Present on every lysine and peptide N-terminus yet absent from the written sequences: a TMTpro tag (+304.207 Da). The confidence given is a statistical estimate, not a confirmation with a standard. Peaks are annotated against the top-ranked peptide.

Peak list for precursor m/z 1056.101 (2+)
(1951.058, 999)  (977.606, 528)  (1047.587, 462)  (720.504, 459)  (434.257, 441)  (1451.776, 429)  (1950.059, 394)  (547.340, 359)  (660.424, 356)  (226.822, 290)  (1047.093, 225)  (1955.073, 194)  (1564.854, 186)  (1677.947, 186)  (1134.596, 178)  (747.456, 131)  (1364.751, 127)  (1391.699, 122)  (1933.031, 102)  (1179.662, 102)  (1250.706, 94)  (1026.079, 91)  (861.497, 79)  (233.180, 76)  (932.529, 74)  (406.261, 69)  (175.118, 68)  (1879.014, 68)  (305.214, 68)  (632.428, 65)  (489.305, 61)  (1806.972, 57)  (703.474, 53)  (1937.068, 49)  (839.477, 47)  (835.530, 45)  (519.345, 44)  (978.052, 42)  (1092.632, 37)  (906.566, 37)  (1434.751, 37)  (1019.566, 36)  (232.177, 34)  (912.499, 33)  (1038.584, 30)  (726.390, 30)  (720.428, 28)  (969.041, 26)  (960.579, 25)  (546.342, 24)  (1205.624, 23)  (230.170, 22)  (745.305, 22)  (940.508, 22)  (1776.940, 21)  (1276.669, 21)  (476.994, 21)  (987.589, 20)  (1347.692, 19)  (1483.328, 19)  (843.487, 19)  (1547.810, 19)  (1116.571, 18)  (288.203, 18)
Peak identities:
  175.118 y1
  288.203 y2
  720.504 y3
  835.530 y4
  906.566 y5
  977.606 y6
  1092.632 y7
  1179.662 y8
  1250.706 y9
  1364.751 y10
  1451.776 y11
  726.390 y11(2+)
  1564.854 y12
  1677.947 y13
  839.477 y13(2+)
  434.257 b1
  547.340 b2
  660.424 b3
  747.456 b4
  861.497 b5
  932.529 b6
  1019.566 b7
  1134.596 b8
  1205.624 b9
  1276.669 b10
  1391.699 b11
  912.499 b12(2+)
  1937.068 b13
  969.041 b13(2+)
  703.474 y3-NH3
  960.579 y6-NH3
  1434.751 y11-NH3
  843.487 b5-H2O
  1806.972 b12-NH3
  406.261 a1
  519.345 a2
  632.428 a3
  1047.093 precursor-H2O(2+)
  1047.587 precursor-NH3(2+)
  305.214 cleaved tag
Match: ELISNASDAADKLR, 99%
Modifications: only the fixed ones; Elemental formula: C78[13C]14H157N21[15N]4O30; Theoretical neutral mass: 2110.1879 Da; Explained intensity: 67%; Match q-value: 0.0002; Order not fixed by the main ion series: none

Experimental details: Digestion of the proteins employed trypsin. Acquisition instrument: Orbitrap Fusion Lumos.